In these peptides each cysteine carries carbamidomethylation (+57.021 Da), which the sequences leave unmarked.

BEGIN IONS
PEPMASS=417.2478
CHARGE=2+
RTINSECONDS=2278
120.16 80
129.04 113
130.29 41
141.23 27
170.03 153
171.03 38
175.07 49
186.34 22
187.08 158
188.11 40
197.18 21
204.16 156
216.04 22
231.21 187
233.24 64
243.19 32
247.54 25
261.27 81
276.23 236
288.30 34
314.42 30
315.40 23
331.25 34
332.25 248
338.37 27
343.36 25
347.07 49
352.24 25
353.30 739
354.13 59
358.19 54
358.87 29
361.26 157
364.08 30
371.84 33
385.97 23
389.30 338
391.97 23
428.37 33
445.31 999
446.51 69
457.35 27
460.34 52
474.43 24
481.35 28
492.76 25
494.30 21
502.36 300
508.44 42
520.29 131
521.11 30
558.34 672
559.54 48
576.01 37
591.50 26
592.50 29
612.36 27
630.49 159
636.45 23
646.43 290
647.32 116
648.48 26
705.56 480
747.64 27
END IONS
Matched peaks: 204.16 -> y2 | 332.25 -> y3 | 445.31 -> y4 | 558.34 -> y5 | 705.56 -> y6 | 353.30 -> y6^2 | 129.04 -> b2 | 276.23 -> b3 | 389.30 -> b4 | 502.36 -> b5 | 630.49 -> b6 | 187.08 -> y2-NH3 | 612.36 -> b6-H2O | 361.26 -> a4 | 120.16 -> imm F | 446.51 -> y4 M+1 | 559.54 -> y5 M+1
Peptide: GAFILQGK 99%
Precursor mass error: +0.4 ppm; Matched intensity: 69%; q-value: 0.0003; Measured neutral mass: 832.481 Da

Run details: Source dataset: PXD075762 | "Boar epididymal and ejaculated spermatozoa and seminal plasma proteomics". Species sampled: Sus scrofa domesticus. The digesting enzyme was trypsin. Setup: LTQ Orbitrap Velos, CID. Fragment tolerance: 0.5 m/z.